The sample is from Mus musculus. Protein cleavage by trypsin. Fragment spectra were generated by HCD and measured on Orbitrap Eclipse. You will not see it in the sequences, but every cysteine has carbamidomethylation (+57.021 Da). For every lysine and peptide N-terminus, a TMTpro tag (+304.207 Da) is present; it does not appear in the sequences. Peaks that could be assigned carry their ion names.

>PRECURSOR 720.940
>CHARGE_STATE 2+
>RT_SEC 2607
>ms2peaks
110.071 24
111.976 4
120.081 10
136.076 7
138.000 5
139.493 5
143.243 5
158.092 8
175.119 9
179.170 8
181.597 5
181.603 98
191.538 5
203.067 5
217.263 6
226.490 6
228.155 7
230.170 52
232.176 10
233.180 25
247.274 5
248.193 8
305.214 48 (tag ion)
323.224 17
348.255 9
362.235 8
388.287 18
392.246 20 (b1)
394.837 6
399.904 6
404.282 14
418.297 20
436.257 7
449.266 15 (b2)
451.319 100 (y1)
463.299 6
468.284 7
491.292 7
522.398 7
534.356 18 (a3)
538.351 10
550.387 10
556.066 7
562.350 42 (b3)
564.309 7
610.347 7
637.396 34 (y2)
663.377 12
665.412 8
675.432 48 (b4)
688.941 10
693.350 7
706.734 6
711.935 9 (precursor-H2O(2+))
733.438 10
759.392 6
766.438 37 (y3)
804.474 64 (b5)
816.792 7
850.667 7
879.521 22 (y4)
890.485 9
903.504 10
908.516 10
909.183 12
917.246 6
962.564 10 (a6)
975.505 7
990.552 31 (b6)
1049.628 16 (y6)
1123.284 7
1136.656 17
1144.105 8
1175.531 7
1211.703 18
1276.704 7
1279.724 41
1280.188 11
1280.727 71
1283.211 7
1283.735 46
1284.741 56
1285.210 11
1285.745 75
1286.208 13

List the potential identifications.
SGLLEWK (confidence 99%)

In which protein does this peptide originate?
Heterogeneous nuclear ribonucleoprotein L-like (Hnrnpll, Q921F4), residues 547 to 553.

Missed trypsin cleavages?
None were missed.

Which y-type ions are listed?
y1, y2, y3, y4 and y6.